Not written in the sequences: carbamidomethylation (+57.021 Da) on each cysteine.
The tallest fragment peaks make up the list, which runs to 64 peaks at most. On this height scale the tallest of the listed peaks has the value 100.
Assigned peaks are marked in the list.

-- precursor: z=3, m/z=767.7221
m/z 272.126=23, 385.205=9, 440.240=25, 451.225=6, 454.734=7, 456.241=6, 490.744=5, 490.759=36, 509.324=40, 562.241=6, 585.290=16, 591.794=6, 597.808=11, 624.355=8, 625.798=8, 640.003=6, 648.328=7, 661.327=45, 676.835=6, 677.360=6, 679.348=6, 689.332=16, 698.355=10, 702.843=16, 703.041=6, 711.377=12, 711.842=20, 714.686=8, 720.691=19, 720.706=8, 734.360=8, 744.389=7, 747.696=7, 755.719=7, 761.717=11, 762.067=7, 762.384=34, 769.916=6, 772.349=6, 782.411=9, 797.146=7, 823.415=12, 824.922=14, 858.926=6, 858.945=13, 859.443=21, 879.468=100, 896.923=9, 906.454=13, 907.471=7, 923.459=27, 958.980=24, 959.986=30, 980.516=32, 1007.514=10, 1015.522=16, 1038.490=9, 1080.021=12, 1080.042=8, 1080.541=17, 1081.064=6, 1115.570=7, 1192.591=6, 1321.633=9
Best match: unidentified
Measured neutral mass: 2300.144 Da

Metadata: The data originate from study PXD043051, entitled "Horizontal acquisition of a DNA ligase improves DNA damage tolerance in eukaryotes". The sample was taken from Adineta vaga. Protease for the digest: trypsin. The spectra were recorded on timsTOF Pro.